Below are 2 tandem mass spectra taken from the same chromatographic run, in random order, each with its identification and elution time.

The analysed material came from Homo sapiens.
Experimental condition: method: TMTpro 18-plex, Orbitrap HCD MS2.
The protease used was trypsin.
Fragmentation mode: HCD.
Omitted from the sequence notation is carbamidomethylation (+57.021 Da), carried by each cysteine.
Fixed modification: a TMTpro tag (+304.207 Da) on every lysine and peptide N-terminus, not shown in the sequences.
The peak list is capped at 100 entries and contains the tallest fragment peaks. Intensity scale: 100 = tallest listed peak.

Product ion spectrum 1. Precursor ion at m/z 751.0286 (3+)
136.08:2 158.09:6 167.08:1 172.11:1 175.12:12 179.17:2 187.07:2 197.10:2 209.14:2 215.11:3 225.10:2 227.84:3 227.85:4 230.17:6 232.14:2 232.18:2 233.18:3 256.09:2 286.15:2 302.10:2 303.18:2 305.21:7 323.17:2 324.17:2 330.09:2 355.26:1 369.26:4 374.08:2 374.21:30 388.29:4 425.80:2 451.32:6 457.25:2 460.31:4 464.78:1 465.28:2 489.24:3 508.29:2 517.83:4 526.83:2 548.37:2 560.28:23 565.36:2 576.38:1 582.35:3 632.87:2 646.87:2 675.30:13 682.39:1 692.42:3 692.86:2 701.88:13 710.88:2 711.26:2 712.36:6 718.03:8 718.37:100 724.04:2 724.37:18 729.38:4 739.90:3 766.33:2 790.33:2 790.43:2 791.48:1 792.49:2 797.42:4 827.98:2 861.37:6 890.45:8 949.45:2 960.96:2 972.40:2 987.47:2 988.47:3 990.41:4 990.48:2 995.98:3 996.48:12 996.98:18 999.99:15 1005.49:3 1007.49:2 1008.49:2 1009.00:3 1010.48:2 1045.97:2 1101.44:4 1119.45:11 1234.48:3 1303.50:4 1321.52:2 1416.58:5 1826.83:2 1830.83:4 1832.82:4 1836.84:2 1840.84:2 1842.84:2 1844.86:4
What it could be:
  KIS(+79.97)DEEADDADAAGR - 0.99
Peak assignments: y1-NH3 (158.09); y1 (175.12); internal AD (187.07); y2-NH3 (215.11); y2 (232.14); y3-NH3 (286.15); internal ADD (302.10); y3 (303.18); tag ion (305.21); b1^2 (369.26); y4 (374.21); b2^2 (425.80); b3-H3PO4^2 (460.31); y5 (489.24); b4-H3PO4^2 (517.83); y6 (560.28); b5-H3PO4^2 (582.35); b6-H3PO4^2 (646.87); y7 (675.30); b7-H3PO4^2 (682.39); p-H3PO4^3 (718.37); b8-H3PO4^2 (739.90); y8 (790.33); b9-H3PO4^2 (797.42); y9 (861.37); b11-H3PO4^2 (890.45); y10-H2O (972.40); y10 (990.41); b13^2 (1010.48); y11-H2O (1101.44); y11 (1119.45); y12 (1234.48); y13-H3PO4 (1303.50); y14-H3PO4 (1416.58)
tR = 110.3 min

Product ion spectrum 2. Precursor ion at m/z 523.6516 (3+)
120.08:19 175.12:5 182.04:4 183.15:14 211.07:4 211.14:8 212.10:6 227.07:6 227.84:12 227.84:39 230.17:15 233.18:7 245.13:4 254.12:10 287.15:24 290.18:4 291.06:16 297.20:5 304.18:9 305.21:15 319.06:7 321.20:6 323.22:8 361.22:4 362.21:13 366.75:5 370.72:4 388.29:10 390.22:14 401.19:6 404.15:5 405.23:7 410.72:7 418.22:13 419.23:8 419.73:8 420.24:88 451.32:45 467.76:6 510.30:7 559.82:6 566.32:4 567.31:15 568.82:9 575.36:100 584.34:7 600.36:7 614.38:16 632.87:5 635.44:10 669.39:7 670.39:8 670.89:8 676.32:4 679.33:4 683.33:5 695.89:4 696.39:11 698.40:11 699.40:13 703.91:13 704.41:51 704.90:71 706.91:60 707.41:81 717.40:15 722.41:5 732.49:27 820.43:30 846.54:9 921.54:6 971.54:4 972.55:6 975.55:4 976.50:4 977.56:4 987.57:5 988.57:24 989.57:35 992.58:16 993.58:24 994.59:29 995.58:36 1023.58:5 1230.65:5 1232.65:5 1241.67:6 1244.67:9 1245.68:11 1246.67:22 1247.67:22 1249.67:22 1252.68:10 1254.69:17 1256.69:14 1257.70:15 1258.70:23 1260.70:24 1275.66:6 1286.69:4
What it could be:
  N(+0.98)FRNPLAK - 0.99
Peak assignments: immonium F (120.08); tag ion (305.21); b3^2 (362.21); y4^2 (366.75); b4-NH3^2 (410.72); internal FRN (418.22); b4^2 (419.23); b4^2 isotope (419.73); b1 (420.24); y1 (451.32); b5^2 (467.76); b7^2 (559.82); b2 (567.31); y7^2 (575.36); y3 (635.44); y4 (732.49); b4-NH3 (820.43); y5 (846.54)
tR = 134.0 min